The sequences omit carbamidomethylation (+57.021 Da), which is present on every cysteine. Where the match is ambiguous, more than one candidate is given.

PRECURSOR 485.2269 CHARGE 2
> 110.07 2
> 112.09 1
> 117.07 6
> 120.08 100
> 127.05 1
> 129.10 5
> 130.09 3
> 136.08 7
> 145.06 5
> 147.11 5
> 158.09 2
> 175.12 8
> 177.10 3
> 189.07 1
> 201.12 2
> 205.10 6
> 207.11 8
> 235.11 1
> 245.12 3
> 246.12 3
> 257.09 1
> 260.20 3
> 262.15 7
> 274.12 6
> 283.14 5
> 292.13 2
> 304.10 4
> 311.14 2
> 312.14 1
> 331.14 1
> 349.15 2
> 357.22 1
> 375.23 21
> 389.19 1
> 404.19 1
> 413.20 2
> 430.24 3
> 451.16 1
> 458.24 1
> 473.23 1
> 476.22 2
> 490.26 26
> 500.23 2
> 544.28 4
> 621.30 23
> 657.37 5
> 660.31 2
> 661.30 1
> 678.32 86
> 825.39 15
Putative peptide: GSFGMDISR
Probability correct: 99%
Modified residues: none | Chemical formula: C40H64N12O14S | Calculated monoisotopic mass: 968.4386 Da | Mass error: +0.7 ppm | Intensity explained: 87% | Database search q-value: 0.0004 | Residues the ladder does not order: G1-S2
Explained peaks: 112.09 is immonium R-NH3, 117.07 is a2, 120.08 is immonium F, 127.05 is b2-H2O, 145.06 is b2, 158.09 is y1-NH3, 175.12 is y1, 177.10 is internal FG-CO, 189.07 is internal GM, 201.12 is internal IS, 205.10 is internal FG, 207.11 is internal SF-CO, 235.11 is internal SF, 245.12 is y2-NH3, 262.15 is y2, 274.12 is b3-H2O, 292.13 is b3, 304.10 is internal GMD, 331.14 is b4-H2O, 349.15 is b4, 357.22 is y3-H2O, 375.23 is y3, 404.19 is y7-H2O^2+, 413.20 is y7^2+, 451.16 is internal FGMD, 473.23 is y4-NH3, 476.22 is prec-H2O^2+, 490.26 is y4, 621.30 is y5, 660.31 is y6-H2O, 661.30 is y6-NH3, 678.32 is y6, 825.39 is y7

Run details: Digested with trypsin. Which instrument and fragmentation? Orbitrap Exploris 480 and HCD.